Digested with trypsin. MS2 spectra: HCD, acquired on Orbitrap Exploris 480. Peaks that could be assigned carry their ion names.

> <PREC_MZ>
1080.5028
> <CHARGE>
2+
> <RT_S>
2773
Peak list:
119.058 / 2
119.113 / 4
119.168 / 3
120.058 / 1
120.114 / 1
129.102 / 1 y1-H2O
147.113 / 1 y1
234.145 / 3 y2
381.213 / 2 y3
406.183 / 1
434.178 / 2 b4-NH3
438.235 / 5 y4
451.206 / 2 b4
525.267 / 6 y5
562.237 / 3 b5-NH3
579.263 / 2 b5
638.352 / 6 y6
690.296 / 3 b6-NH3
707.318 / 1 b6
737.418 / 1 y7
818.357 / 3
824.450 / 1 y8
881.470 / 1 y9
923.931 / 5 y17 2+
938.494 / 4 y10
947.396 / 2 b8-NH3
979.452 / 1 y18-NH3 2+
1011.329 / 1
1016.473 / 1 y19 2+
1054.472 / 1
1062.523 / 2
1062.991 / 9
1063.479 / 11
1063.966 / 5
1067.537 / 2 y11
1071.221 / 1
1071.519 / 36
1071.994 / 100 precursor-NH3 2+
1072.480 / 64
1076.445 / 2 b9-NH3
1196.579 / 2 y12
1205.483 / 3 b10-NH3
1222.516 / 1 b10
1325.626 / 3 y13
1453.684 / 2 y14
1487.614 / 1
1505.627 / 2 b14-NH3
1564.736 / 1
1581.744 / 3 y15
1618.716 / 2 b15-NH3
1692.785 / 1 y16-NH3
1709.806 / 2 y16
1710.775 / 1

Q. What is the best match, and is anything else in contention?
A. QGQHQQQEEEGGSVLSGFSK, probability 0.99